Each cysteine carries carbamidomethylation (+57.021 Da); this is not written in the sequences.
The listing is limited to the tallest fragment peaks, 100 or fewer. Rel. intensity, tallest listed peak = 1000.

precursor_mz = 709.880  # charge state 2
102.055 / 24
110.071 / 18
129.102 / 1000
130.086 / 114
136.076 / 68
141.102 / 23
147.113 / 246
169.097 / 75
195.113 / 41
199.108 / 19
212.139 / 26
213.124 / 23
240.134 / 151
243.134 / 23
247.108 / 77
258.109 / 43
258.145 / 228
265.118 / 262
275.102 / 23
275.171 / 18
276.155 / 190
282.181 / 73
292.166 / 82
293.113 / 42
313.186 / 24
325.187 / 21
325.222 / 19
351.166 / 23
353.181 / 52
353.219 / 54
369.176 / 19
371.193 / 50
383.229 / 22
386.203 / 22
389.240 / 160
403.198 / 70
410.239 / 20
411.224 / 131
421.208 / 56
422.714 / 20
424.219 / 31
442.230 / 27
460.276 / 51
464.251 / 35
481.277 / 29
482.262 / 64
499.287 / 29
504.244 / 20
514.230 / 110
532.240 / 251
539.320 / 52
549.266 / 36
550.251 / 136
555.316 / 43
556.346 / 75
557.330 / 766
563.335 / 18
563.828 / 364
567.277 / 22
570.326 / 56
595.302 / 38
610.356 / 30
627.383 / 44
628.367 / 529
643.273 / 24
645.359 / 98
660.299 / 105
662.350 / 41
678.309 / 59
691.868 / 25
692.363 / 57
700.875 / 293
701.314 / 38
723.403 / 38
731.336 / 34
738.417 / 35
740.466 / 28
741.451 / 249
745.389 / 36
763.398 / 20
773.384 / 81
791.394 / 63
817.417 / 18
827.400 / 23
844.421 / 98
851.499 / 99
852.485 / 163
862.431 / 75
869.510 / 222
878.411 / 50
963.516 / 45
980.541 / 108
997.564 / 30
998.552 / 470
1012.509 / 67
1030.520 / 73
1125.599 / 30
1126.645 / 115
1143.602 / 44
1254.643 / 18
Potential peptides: {"EYKEQIAPALQ[Deamidated]K": "99%"}
Mods: deamidation on Q11 | Elemental formula: C64H103N15O21 | Matched intensity: 84% | Protein: Large ribosomal subunit protein uL5 (rplE, A0A0H5B2S4) | Residues the ladder does not order: none
Peak identities:
y1 +K 147.113
y2 +Q[Deamidated] 276.155
y3 +L 389.240
y4 +A 460.276
y5 +P 557.330
y6 +A 628.367
y7 +I 741.451
y8 +Q 869.510
y9 +E 998.552
y10 +K 1126.645
y10++ 563.828
y11++ +Y 645.359
b2 +EY 293.113
b3 +K 421.208
b4 +E 550.251
b5 +Q 678.309
b6 +I 791.394
b7 +A 862.431
b9 +PA 1030.520
b10 +L 1143.602
y1-H2O 129.102
y1-NH3 130.086
y2-H2O 258.145
y8-NH3 852.485
y9-H2O 980.541
y10-NH3++ 555.316
b2-H2O 275.102
b3-H2O 403.198
b4-H2O 532.240
b5-H2O 660.299
b6-H2O 773.384
b7-H2O 844.421
b7-H2O++ 422.714
b9-H2O 1012.509
b10-H2O 1125.599
b11-H2O 1254.643
a1 102.055
a2 265.118
a6 763.398
prec-H2O++ 700.875
int AP-CO 141.102
int AP 169.097
int APA 240.134
int LQ[Deamidated] 243.134
int EQ 258.109
int IAP 282.181
int YK 292.166
int QIA 313.186
int EQI-H2O 353.181
int IAPA 353.219
int EQI 371.193
int KEQ 386.203
int QIAP 410.239
int PALQ[Deamidated] 411.224
int EQIA 442.230
int KEQI 499.287
int YKEQ 549.266
Y immonium 136.076

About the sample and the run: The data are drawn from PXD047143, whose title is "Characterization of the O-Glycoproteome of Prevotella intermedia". Species sampled: Prevotella intermedia ATCC 25611 = DSM 20706. Recorded for this sample: strain: ATCC 25611. The enzyme used for digestion was trypsin. Analysis was carried out on Orbitrap Fusion Lumos.